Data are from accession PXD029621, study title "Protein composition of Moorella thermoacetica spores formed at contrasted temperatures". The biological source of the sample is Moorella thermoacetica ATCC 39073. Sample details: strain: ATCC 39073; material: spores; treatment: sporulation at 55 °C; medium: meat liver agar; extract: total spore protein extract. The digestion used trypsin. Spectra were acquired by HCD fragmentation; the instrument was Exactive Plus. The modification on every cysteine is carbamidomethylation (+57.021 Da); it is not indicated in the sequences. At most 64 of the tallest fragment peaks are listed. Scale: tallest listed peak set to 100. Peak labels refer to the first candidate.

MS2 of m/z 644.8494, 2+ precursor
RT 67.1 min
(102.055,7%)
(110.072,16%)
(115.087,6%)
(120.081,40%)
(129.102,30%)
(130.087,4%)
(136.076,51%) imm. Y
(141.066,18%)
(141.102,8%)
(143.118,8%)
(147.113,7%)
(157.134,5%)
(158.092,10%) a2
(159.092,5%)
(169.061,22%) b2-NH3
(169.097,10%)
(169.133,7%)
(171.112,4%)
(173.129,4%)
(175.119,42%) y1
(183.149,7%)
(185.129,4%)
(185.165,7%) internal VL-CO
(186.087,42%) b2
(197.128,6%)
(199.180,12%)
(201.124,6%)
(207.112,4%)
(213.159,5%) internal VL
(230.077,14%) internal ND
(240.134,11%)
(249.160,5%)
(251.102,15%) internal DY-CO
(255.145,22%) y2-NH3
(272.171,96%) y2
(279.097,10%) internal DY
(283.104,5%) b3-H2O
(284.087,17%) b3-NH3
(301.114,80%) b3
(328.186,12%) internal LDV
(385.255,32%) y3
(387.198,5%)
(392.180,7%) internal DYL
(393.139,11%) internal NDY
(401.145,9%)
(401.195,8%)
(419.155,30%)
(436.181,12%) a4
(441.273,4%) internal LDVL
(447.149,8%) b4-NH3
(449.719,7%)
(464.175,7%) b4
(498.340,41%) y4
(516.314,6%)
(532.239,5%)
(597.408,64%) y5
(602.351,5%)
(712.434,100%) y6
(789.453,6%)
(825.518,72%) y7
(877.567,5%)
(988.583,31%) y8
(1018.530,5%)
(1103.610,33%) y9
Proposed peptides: {"ANDYLDVLIPR": 0.99}
Monoisotopic mass: 1287.6823 Da
Precursor mass error: +1.5 ppm
Intensity explained: 73%
Cleavages seen: 9 of 10
Order not fixed by the main ion series: A1-N2